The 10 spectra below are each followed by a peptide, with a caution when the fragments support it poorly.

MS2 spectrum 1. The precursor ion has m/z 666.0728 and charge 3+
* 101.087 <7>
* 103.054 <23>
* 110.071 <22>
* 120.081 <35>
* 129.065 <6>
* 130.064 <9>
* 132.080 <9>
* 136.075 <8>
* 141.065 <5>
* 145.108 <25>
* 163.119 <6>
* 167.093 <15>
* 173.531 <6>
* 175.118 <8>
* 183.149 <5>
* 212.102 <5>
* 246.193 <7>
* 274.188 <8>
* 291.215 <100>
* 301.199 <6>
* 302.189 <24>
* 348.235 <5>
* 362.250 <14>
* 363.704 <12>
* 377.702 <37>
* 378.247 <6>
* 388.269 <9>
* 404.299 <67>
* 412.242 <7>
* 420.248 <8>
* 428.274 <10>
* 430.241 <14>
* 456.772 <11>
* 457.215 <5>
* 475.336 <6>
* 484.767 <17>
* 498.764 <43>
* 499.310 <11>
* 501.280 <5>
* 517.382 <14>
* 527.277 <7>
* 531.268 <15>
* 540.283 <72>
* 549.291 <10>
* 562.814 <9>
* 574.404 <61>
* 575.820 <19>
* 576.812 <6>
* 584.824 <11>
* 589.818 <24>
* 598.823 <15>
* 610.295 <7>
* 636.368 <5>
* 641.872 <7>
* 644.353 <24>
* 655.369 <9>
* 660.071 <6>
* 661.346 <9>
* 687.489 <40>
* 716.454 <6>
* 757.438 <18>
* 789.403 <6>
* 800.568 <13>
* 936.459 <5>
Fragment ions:
291.215: y1 +K[iTRAQ4plex]
404.299: y2 +L
517.382: y3 +L
574.404: y4 +G
687.489: y5 +L
800.568: y6 +I
377.702: b6(2+)
498.764: b8(2+) +LE
549.291: b9(2+) +T
598.823: b10(2+) +V
655.369: b11(2+) +I
274.188: y1-NH3
540.283: b9-H2O(2+)
589.818: b10-H2O(2+)
388.269: a3
660.071: p-H2O(3+)
110.071: H immonium
145.108: tag ion
Peptide: [iTRAQ4plex]-SALSGH[Carbamidomethyl]LETVILGLLK[iTRAQ4plex]
Chance of being right: 0.70

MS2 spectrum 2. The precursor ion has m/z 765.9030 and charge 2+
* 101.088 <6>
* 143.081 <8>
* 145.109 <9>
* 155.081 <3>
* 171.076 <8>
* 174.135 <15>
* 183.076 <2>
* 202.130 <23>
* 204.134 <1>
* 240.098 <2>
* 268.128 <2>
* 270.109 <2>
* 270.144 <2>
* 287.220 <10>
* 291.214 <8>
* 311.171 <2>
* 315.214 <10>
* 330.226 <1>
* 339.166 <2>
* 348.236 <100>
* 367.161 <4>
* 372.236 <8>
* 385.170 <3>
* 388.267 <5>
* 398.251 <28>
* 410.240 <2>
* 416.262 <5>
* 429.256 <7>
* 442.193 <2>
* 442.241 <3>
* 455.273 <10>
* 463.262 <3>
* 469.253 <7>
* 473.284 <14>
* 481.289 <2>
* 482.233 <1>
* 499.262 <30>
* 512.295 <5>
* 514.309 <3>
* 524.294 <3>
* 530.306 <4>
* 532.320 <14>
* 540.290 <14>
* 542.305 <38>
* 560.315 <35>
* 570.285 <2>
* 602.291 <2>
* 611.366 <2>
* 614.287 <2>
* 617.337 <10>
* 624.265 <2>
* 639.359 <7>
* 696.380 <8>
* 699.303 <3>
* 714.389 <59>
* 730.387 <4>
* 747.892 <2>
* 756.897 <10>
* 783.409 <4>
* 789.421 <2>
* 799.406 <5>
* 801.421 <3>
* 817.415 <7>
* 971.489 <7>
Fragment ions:
291.214: y1 +K[iTRAQ4plex]
348.236: y2 +G
463.262: y3 +D
617.337: y5 +GP
714.389: y6 +P
801.421: y7 +S
202.130: b1 +[iTRAQ4plex]-G
315.214: b2 +L
416.262: b3 +T
473.284: b4 +G
560.315: b5 +S
730.387: b7 +P[Oxidation]G
817.415: b8 +S
971.489: b10 +PG
330.226: y2-H2O
696.380: y6-H2O
783.409: y7-H2O
398.251: b3-H2O
455.273: b4-H2O
542.305: b5-H2O
799.406: b8-H2O
174.135: a1
287.220: a2
388.267: a3
532.320: a5
789.421: a8
756.897: p-H2O(2+)
143.081: int P[Oxidation]G-CO
155.081: int PG
171.076: int P[Oxidation]G
270.109: int GPD
339.166: int SPGP
367.161: int PGPD
145.109: tag ion
Peptide: [iTRAQ4plex]-GLTGSP[Oxidation]GSPGPDGK[iTRAQ4plex]
Chance of being right: 0.65

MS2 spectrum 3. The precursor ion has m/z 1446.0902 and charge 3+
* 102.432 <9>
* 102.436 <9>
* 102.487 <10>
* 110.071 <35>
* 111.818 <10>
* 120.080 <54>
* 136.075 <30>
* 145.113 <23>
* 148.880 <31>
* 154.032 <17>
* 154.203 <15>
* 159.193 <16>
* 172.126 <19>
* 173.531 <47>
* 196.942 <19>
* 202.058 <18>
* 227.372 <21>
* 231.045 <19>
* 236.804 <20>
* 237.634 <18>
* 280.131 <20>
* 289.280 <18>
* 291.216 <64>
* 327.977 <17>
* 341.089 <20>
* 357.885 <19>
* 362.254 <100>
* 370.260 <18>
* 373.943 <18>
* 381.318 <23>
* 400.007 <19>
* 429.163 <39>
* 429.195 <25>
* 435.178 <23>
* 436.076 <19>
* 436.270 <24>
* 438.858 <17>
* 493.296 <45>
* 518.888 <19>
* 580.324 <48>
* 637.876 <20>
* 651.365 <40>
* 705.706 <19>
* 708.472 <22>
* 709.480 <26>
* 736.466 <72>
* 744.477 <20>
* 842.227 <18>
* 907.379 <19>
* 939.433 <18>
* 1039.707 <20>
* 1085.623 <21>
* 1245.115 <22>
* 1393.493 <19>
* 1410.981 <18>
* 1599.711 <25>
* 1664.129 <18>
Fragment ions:
291.216: y1 +K[iTRAQ4plex]
362.254: y2 +A
493.296: y3 +M
580.324: y4 +S
651.365: y5 +A
736.466: b4
436.270: a3
708.472: a4
110.071: H immonium
120.080: F immonium
136.075: Y immonium
709.480: a4 isotope
Peptide: [iTRAQ4plex]-YGVK[iTRAQ4plex]PHDIFEANDLFENTNHTQVQSTLLALASMAK[iTRAQ4plex] as its M+1 isotope
Chance of being right: 0.55

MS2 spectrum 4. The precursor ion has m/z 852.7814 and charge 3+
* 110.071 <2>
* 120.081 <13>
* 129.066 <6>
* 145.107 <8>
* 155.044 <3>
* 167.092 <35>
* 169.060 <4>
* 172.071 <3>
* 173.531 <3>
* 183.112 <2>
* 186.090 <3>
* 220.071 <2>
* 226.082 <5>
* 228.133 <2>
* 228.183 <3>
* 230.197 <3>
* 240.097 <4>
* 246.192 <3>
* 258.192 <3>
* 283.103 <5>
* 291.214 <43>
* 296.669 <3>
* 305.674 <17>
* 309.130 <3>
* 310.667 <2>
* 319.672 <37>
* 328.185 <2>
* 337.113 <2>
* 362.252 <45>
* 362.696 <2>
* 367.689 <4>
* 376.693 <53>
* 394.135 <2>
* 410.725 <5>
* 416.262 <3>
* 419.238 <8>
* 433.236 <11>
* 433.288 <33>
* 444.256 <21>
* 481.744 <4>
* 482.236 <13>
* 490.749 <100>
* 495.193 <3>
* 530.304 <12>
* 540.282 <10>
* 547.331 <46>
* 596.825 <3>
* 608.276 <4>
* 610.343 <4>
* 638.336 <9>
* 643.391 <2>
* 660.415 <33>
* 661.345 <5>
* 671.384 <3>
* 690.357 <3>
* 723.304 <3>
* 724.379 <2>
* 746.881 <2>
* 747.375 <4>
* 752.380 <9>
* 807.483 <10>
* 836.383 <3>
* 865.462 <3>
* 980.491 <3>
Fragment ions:
291.214: y1 +K[iTRAQ4plex]
362.252: y2 +A
433.288: y3 +A
547.331: y4 +N
660.415: y5 +I
807.483: y6 +F
258.192: b1 +[iTRAQ4plex]-L
444.256: b3 +GE
638.336: b4 +H[Carbamidomethyl]
319.672: b4(2+)
752.380: b5 +N
376.693: b5(2+)
865.462: b6 +I
433.236: b6(2+)
980.491: b7 +D
490.749: b7(2+)
540.282: b8(2+) +V
596.825: b9(2+) +L
661.345: b10(2+) +E
746.881: b12(2+) +GN
530.304: y4-NH3
643.391: y5-NH3
310.667: b4-H2O(2+)
367.689: b5-H2O(2+)
481.744: b7-H2O(2+)
482.236: b7-NH3(2+)
230.197: a1
416.262: a3
610.343: a4
724.379: a5
172.071: int GN
228.133: int NI
309.130: int H[Carbamidomethyl]N
328.185: int IDV
495.193: int GEH[Carbamidomethyl]N
110.071: H immonium
120.081: F immonium
Peptide: [iTRAQ4plex]-LGEH[Carbamidomethyl]NIDVLEGNEQFINAAK[iTRAQ4plex]
Chance of being right: 0.75

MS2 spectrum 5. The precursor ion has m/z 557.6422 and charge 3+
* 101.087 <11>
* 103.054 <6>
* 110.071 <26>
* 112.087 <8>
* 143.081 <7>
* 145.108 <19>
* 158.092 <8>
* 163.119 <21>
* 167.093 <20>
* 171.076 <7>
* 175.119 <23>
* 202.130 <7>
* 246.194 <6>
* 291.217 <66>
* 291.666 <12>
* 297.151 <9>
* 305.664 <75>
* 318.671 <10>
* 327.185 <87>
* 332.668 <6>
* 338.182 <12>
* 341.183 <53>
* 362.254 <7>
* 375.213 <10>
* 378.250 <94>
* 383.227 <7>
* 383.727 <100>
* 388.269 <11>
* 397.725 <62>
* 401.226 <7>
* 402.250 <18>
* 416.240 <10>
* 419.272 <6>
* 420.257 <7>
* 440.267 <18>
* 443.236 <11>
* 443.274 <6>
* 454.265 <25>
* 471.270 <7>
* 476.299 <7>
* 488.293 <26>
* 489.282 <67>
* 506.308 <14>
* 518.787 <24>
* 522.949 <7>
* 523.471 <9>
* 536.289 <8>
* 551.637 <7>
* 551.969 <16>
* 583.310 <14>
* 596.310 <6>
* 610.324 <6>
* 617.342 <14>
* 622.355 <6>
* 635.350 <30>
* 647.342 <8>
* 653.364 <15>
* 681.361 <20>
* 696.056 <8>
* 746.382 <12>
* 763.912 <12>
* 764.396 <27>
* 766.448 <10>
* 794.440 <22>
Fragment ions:
291.217: y1 +K[iTRAQ4plex]
378.250: y2 +S
506.308: y3 +Q
635.350: y4 +E
764.396: y5 +E
416.240: b2 +[iTRAQ4plex]-RD
610.324: b3 +H[Carbamidomethyl]
305.664: b3(2+)
681.361: b4 +A
341.183: b4(2+)
794.440: b5 +L
397.725: b5(2+)
454.265: b6(2+) +L
518.787: b7(2+) +E
583.310: b8(2+) +E
647.342: b9(2+) +Q
488.293: y3-H2O
489.282: y3-NH3
617.342: y4-H2O
746.382: y5-H2O
297.151: b3-NH3(2+)
332.668: b4-NH3(2+)
653.364: a4
766.448: a5
551.637: p-H2O(3+)
551.969: p-NH3(3+)
110.071: H immonium
112.087: R-NH3 immonium
Peptide: [iTRAQ4plex]-RDH[Carbamidomethyl]ALLEEQSK[iTRAQ4plex]
Chance of being right: 0.75

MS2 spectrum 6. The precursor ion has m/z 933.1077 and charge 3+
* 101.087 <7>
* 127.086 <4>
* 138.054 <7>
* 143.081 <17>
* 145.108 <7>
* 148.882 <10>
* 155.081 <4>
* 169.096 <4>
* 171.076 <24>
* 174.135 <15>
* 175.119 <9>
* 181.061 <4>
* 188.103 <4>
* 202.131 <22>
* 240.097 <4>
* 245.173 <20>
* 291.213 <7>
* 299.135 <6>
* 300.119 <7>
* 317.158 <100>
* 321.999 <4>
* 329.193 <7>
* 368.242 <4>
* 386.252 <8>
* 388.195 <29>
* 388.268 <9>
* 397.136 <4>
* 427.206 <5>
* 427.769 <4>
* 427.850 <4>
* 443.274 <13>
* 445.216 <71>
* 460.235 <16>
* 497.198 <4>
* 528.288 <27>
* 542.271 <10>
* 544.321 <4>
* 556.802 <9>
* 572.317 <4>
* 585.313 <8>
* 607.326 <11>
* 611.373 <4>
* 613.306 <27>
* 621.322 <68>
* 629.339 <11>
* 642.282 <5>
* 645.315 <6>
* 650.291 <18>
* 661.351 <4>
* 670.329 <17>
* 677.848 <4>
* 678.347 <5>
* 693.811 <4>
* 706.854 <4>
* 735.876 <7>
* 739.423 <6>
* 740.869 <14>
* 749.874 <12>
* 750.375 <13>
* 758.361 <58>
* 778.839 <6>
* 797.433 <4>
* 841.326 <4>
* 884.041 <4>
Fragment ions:
175.119: y1 +R
329.193: y3 +GP
460.235: y4 +M
645.315: y6 +GQ
758.361: y7 +P[Oxidation]
650.291: y13(2+)
693.811: y14(2+) +S
778.839: y16(2+) +P[Oxidation]G
202.131: b1 +[iTRAQ4plex]-G
317.158: b2 +D
388.195: b3 +A
445.216: b4 +G
542.271: b5 +P
613.306: b6 +A
670.329: b7 +G
528.288: b9(2+) +P[Oxidation]K[iTRAQ4plex]
556.802: b10(2+) +G
621.322: b11(2+) +E
677.848: b12(2+) +P[Oxidation]
749.874: b14(2+) +GS
427.206: b4-H2O
740.869: b14-H2O(2+)
174.135: a1
585.313: a6
127.086: int GP-CO
143.081: int GP[Oxidation]-CO
155.081: int GP
169.096: int PA
171.076: int GP[Oxidation]
299.135: int P[Oxidation]GQ
300.119: int GEP[Oxidation]
386.252: int P[Oxidation]K[iTRAQ4plex]
443.274: int GP[Oxidation]K[iTRAQ4plex]
572.317: int P[Oxidation]K[iTRAQ4plex]GE
145.108: tag ion
678.347: b12(2+) isotope
750.375: b14(2+) isotope
Peptide: [iTRAQ4plex]-GDAGPAGP[Oxidation]K[iTRAQ4plex]GEP[Oxidation]GSP[Oxidation]GENGAP[Oxidation]GQMGPR
Chance of being right: 0.75

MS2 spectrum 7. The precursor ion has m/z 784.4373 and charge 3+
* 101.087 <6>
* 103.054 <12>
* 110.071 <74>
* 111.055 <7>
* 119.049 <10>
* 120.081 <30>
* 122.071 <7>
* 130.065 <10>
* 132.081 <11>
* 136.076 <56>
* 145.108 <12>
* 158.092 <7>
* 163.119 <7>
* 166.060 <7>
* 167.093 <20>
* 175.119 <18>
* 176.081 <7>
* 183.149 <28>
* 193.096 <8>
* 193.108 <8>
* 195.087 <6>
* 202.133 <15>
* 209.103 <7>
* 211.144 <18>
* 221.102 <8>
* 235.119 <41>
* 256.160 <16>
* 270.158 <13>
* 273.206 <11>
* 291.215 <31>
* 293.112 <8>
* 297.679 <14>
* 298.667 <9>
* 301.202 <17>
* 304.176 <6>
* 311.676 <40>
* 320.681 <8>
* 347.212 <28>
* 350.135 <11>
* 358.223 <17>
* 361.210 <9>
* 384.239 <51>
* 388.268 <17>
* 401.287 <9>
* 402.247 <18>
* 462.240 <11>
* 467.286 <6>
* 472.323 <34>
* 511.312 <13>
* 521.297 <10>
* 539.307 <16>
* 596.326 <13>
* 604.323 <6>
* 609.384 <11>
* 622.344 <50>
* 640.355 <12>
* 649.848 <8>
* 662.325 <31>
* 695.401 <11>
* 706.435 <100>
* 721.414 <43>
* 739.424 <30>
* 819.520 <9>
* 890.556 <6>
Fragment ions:
175.119: y1 +R
401.287: y3 +IL
472.323: y4 +A
609.384: y5 +H
706.435: y6 +P
819.520: y7 +L
890.556: y8 +A
202.133: b1 +[iTRAQ4plex]-G
301.202: b2 +V
402.247: b3 +T
539.307: b4 +H
270.158: b4(2+)
640.355: b5 +T
320.681: b5(2+)
739.424: b6 +V
649.848: b11(2+)
158.092: y1-NH3
384.239: b3-H2O
521.297: b4-H2O
622.344: b5-H2O
311.676: b5-H2O(2+)
721.414: b6-H2O
361.210: b6-H2O(2+)
273.206: a2
511.312: a4
183.149: int PI-CO
209.103: int HA
211.144: int PI
235.119: int PH
293.112: int YE
350.135: int YEG
110.071: H immonium
136.076: Y immonium
145.108: tag ion
Peptide: [iTRAQ4plex]-GVTHTVPIYEGYALPHAILR
Chance of being right: 0.99

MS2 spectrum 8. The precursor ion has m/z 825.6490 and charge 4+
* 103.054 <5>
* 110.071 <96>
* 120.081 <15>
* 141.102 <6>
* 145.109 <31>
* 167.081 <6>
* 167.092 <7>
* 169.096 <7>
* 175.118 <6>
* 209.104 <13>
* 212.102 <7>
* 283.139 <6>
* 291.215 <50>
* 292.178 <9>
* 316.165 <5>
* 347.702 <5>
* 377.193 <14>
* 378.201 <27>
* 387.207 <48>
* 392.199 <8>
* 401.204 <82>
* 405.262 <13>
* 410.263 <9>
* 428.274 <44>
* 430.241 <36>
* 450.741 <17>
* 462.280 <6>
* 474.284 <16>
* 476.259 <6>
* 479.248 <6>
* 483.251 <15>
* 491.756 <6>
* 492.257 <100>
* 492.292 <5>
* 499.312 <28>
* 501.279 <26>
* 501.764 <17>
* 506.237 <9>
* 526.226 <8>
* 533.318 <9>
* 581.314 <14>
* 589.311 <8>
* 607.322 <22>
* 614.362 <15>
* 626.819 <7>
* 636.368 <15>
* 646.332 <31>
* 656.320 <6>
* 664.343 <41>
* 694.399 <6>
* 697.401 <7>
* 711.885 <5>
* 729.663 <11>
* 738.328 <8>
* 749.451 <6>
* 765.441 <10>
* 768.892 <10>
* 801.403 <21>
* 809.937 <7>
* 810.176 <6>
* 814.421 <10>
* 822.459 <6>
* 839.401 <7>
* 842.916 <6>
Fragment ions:
175.118: y1 +R
377.193: y3 +AM
506.237: y4 +E
738.328: y6 +TM
292.178: b1 +[iTRAQ4plex]-F
405.262: b2 +L
492.292: b3 +S
607.322: b4 +N[Deamidated]
664.343: b5 +G
801.403: b6 +H
401.204: b6(2+)
450.741: b7(2+) +V
474.284: b3-H2O
589.311: b4-H2O
646.332: b5-H2O
392.199: b6-H2O(2+)
492.257: b8-H2O(2+)
283.139: int PGQ
526.226: int PGQQD
110.071: H immonium
120.081: F immonium
145.109: tag ion
Peptide: [iTRAQ4plex]-FLSN[Deamidated]GHVTIPGQQDK[iTRAQ4plex]DMFQETMEAMR
Chance of being right: 0.90

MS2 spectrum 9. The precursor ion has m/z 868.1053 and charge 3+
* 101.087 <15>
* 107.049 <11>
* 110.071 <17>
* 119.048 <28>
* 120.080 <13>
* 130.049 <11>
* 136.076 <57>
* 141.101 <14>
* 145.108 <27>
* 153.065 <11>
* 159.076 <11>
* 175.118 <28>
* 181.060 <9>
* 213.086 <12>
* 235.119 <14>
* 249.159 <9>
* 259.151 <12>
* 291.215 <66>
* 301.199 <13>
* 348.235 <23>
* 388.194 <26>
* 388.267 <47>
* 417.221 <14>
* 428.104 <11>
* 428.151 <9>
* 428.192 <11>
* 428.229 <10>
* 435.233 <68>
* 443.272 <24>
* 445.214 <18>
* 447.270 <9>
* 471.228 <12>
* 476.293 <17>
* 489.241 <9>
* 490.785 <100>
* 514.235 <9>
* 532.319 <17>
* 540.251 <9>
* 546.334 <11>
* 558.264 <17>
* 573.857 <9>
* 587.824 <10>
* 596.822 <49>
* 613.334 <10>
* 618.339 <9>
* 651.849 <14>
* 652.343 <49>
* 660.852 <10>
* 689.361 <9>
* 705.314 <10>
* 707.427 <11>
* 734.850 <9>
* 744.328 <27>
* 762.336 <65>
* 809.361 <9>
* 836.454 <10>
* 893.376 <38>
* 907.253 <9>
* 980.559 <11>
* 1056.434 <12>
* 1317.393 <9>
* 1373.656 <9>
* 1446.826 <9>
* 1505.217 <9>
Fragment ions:
175.118: y1 +R
435.233: y3 +PY
707.427: y4 +K[iTRAQ4plex]
447.270: y6(2+) +SV
980.559: y7 +S
490.785: y7(2+)
596.822: y9(2+) +PD
660.852: y10(2+) +Q
259.151: b2 +[iTRAQ4plex]-GG
388.194: b3 +E
489.241: b4 +T
762.336: b6 +SE[Carbamidomethyl]
893.376: b7 +M
1056.434: b8 +Y
417.221: y3-H2O
587.824: y9-H2O(2+)
651.849: y10-H2O(2+)
652.343: y10-NH3(2+)
471.228: b4-H2O
558.264: b5-H2O
744.328: b6-H2O
213.086: int PD
546.334: int SSVK[iTRAQ4plex]
136.076: Y immonium
145.108: tag ion
Peptide: [iTRAQ4plex]-GGETSE[Carbamidomethyl]MYLIQPDSSVK[iTRAQ4plex]PYR
Chance of being right: 0.75

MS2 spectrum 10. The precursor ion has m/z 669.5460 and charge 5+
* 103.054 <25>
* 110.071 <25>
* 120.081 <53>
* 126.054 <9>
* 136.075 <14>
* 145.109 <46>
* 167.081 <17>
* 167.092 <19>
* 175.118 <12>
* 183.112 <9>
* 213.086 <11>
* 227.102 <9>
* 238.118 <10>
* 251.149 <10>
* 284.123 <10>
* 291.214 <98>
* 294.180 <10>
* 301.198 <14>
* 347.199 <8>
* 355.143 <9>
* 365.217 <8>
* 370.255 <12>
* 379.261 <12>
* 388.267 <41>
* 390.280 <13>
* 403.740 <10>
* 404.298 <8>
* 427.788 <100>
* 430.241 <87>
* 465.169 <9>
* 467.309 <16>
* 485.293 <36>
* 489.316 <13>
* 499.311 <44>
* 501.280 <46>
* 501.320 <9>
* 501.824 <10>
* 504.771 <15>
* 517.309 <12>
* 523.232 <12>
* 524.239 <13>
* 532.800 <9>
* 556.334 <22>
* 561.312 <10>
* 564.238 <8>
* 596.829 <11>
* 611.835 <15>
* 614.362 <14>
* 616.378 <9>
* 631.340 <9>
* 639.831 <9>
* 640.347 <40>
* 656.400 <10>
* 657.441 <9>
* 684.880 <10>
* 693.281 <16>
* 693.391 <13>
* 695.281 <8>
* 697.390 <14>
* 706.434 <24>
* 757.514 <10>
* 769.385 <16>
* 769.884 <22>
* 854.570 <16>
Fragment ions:
291.214: y1 +K[iTRAQ4plex]
388.267: y2 +P
757.514: y4 +PK[iTRAQ4plex]
379.261: y4(2+)
854.570: y5 +P
427.788: y5(2+)
501.320: y6(2+) +F
465.169: b2 +[iTRAQ4plex]-C[Carbamidomethyl]C[Carbamidomethyl]
564.238: b3 +V
693.281: b4 +E
370.255: y2-H2O
294.180: int PPV
355.143: int C[Carbamidomethyl]PP
365.217: int APPV
467.309: int PPK[iTRAQ4plex]
523.232: int PPC[Carbamidomethyl]PA
120.081: F immonium
145.109: tag ion
501.824: y6(2+) isotope
524.239: int PPC[Carbamidomethyl]PA isotope
Peptide: [iTRAQ4plex]-C[Carbamidomethyl]C[Carbamidomethyl]VEC[Carbamidomethyl]PPC[Carbamidomethyl]PAPPVAGPSVFLFPPK[iTRAQ4plex]PK[iTRAQ4plex] as its M+3 isotope
Chance of being right: 0.90

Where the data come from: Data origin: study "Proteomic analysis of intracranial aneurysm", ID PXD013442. Origin (species): Homo sapiens. The sample was digested using trypsin. MS2 spectra: HCD, acquired on LTQ Orbitrap.